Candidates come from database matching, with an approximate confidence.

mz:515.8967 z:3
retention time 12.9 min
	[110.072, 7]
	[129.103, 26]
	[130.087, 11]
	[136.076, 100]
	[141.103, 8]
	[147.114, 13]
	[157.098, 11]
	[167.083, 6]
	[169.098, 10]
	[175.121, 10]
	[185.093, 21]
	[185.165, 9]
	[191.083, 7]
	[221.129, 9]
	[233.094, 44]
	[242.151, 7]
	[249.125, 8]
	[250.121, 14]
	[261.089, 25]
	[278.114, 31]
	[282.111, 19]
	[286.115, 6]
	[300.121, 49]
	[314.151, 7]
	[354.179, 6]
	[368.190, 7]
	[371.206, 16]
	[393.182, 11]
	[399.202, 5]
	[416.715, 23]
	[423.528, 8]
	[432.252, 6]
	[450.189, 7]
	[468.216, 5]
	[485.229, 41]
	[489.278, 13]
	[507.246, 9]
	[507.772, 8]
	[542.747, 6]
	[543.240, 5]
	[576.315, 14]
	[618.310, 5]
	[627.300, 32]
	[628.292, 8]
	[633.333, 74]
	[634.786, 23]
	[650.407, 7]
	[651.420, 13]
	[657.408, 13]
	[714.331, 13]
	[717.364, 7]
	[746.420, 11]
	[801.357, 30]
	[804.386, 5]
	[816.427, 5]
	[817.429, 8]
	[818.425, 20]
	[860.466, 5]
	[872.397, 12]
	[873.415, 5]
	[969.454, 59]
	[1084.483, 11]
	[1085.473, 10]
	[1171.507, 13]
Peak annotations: imm. H at 110.07 | y1-H2O at 129.10 | y1-NH3 at 130.09 | imm. Y at 136.08 | internal PA-CO at 141.10 | y1 at 147.11 | internal PS-CO at 157.10 | internal PS-H2O at 167.08 | internal PA at 169.10 | internal PS at 185.09 | a2 at 250.12 | b2-NH3 at 261.09 | b2 at 278.11 | internal PSD-H2O at 282.11 | internal PSD at 300.12 | y5^2+ at 314.15 | y3 at 393.18 | y12^3+ at 423.53 | y9^2+ at 485.23 | y10^2+ at 542.75 | y5 at 627.30 | y12^2+ at 634.79 | y6 at 714.33 | y7 at 801.36 | y8 at 872.40 | y9 at 969.45 | y10 at 1084.48 | y11 at 1171.51
Top candidate: YNPSDPASSPHMDK
Match confidence: almost certain
Mods: none; Formula: C65H96N18O24S; Calculated mass: 1544.6566 Da; Precursor mass error: +7.6 ppm; Intensity explained: 60%; Cleavages seen: 10 of 13; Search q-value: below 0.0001; From protein: Fumarate reductase iron-sulfur subunit (frdB, A0A4P6HL12); Protein positions: 12-25; Neutral mass: 1544.668 Da

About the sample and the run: Experimental condition: material: cells; genotype: wild type; treatment: electron donor: methanol; dose: 20 mM; medium: sulfate basal medium with cobalt and vitamin B12; time: mid-exponential phase. The proteins had been digested by trypsin. Peptides were fragmented with HCD and the spectra were recorded on Orbitrap Exploris 480.